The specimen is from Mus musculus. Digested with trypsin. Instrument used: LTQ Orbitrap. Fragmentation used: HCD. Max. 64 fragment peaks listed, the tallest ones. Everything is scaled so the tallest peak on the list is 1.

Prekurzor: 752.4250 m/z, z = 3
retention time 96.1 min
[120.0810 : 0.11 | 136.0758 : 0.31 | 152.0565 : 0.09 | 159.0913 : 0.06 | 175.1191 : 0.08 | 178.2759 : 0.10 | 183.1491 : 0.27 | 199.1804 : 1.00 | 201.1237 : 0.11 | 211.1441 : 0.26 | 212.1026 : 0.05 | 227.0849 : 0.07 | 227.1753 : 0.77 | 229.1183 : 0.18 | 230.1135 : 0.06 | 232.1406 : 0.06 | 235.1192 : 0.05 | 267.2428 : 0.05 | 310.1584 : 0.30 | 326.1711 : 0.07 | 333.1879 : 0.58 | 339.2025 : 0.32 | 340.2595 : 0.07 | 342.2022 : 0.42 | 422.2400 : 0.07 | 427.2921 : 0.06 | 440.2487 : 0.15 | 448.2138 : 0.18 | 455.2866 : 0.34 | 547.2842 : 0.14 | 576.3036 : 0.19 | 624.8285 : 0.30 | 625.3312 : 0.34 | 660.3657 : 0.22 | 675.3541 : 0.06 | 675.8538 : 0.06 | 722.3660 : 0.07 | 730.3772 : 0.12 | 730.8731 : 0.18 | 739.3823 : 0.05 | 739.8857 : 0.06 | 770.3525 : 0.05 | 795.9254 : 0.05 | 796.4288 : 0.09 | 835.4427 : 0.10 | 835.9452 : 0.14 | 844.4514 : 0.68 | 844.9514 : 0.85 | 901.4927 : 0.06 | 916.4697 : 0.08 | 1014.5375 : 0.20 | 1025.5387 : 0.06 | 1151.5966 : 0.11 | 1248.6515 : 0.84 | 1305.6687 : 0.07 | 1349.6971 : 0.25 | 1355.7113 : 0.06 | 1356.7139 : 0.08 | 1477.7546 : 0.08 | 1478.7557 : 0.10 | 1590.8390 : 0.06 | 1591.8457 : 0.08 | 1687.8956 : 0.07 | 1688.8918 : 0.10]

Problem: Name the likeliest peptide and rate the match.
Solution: LLLDIPLQTPHK[+226.0776]LVDTGR
Confidence: fairly confident

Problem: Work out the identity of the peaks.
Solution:
- a2, 199.1804
- y13++ iso1, 844.9514
- y9, 1248.6515
- b2, 227.1753
- y13++, 844.4514
- y3, 333.1879
- int. LLD, 342.2022
- b4, 455.2866
- y9++ iso1, 625.3312
- int. PLQ, 339.2025
- y9++, 624.8285
- int. IP-CO, 183.1491
- int. IP, 211.1441
- y10, 1349.6971
- y6, 660.3657
- y7, 1014.5375
- y8++, 576.3036
- y4, 448.2138
- y11-NH3++, 730.8731
- int. LD, 229.1183
- int. PLQT, 440.2487
- y5, 547.2842
- y13-NH3++, 835.9452
- y11-H2O++, 730.3772
- int. LD-CO, 201.1237
- y8, 1151.5966
- y13 iso1, 1688.8918
- y11 iso1, 1478.7557
- y13-H2O++, 835.4427
- y12++ iso1, 796.4288
- y11, 1477.7546
- y1, 175.1191
- int. PHK[+226.0776]LVD, 916.4697
- y12 iso1, 1591.8457
- b3, 340.2595
- y13, 1687.8956
- int. DIP, 326.1711
- y10++ iso1, 675.8538
- int. QT, 230.1135
- y2, 232.1406
- a4, 427.2921
- y12, 1590.8390
- y10++, 675.3541
- y11++ iso1, 739.8857
- y11++, 739.3823
- y12++, 795.9254
- int. QT-H2O, 212.1026
- int. PH, 235.1192

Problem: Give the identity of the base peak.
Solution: Peak at m/z 199.1804, assigned a2: the first 2 residues (LL), charge 1+, minus CO.

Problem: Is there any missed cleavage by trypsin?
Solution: The peptide contains none.

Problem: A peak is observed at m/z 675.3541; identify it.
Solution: Assignment for m/z 675.3541: y10++, i.e. the last 10 residues (TPHKLVDTGR), charge 2+.

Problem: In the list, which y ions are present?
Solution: y1, y2, y3, y4, y5, y6, y7, y8, y9, y10, y11, y12 and y13.